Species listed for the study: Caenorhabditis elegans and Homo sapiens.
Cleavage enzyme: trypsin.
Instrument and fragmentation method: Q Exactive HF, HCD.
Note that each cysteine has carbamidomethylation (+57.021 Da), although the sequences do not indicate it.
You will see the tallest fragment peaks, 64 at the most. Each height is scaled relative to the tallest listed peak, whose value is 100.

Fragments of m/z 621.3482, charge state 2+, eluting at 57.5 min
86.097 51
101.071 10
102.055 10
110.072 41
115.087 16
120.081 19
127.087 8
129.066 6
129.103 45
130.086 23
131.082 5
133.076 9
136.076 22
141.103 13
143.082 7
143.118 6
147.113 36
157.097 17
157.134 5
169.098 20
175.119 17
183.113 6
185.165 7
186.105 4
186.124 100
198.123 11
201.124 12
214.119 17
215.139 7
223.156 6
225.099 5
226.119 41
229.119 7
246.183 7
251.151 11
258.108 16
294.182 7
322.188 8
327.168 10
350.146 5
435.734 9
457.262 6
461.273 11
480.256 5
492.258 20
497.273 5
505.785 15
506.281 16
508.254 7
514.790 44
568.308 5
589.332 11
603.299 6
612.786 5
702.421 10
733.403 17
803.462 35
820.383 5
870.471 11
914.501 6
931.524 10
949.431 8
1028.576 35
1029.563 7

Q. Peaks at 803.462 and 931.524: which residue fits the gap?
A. Here the gap is 128.062, a match for glutamine (Q) with its residue mass of 128.059.

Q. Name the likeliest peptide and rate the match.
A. NVPQTLQSQVK
P(correct): 0.99

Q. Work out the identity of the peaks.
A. 186.12 a2, 86.10 immonium L/I, 129.10 y1-H2O, 514.79 y9++, 226.12 int(PQ), 147.11 y1, 803.46 y7, 1028.58 y9, 130.09 y1-NH3, 214.12 b2, 506.28 y9-NH3++, 505.79 y9-H2O++, 461.27 y4, 589.33 y5, 198.12 int(PQ-CO), 101.07 immonium Q, 327.17 int(PQT), 702.42 y6, 931.52 y8, 246.18 y2, 215.14 int(TL), 914.50 y8-NH3, 457.26 y8-H2O++, 568.31 int(PQTLQ)

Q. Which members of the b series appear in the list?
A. b2.

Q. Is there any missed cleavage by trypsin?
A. No site was missed.

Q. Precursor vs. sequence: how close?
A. Since the calculated m/z is 621.3461, the error works out to +3.5 ppm.

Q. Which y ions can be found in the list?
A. y1, y2, y4, y5, y6, y7, y8 and y9.